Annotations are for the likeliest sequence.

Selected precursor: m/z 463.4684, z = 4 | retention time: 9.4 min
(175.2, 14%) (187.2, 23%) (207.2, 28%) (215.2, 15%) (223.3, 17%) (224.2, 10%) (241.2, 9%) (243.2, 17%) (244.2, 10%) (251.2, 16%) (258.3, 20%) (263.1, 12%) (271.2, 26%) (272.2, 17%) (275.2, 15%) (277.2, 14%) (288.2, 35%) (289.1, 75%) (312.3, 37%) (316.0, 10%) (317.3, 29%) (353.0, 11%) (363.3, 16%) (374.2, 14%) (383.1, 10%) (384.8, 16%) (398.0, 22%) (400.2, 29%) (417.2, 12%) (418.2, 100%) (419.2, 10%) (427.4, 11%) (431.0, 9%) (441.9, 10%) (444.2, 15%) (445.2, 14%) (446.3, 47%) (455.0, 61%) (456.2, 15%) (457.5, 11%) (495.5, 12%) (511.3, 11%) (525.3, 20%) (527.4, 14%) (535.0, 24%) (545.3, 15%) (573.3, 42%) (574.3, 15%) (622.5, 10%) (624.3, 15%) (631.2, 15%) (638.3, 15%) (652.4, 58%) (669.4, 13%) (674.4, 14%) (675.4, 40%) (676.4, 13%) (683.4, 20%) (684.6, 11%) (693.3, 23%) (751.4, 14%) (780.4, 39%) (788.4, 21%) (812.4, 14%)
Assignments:
b6-H2O+	652.4
b5+	573.3
b7-H2O+	780.4
y2+	312.3
y5+	631.2
b4+	444.2
y1+	175.2
y9++	527.4
y14++	812.4
First choice: ARDTEPQTALHGM[Oxidation]DHR [almost certain, 99%]
PTMs: oxidation on M13
Monoisotopic mass: 1849.8489 Da
Error: -2.4 ppm
Cleavages seen: 7 of 15
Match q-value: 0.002
From protein: IQ motif and SEC7 domain-containing protein 1 (IQSEC1, Q6DN90)
Measured neutral mass: 1849.844 Da
Order not shown by the fragments: A1-R2, D3-T4, P6-Q7, T8-H11, G12-D14

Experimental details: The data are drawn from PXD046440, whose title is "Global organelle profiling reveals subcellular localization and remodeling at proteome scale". The study's record names Homo sapiens and Human coronavirus OC43. The sample: strain: HEK293; material: cells. Protein cleavage by trypsin. Which instrument and fragmentation? Orbitrap Fusion Lumos and HCD. MS2 resolution: low (0.5 m/z tolerance).